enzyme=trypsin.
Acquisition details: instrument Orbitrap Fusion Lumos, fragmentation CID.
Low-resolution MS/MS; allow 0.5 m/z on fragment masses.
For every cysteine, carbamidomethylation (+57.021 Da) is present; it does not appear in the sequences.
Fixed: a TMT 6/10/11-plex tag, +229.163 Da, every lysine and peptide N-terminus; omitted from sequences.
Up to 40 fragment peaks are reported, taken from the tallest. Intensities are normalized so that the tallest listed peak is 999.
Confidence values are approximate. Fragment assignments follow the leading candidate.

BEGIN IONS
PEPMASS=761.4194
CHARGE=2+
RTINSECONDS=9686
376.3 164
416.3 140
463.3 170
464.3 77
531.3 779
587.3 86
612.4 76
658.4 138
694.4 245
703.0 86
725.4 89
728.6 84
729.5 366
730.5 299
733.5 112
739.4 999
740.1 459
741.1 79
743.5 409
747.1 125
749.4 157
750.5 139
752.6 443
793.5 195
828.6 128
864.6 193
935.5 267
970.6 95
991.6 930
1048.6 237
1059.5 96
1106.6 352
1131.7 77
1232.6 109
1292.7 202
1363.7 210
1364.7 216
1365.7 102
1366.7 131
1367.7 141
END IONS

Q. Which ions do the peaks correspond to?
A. 416.3 = b1, 531.3 = b2, 587.3 = y5, 658.4 = y6, 694.4 = b3, 729.5 = y7, 752.6 = precursor-18^2+, 793.5 = b4, 828.6 = y8, 864.6 = b5, 935.5 = b6, 991.6 = y9, 1048.6 = b7, 1106.6 = y10, 1131.7 = b8-18, 1232.6 = b9-18

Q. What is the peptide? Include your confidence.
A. WDYVAALTTPR
Chance of being right: 0.99

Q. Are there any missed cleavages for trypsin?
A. No.

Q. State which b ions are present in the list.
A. b1, b2, b3, b4, b5, b6 and b7.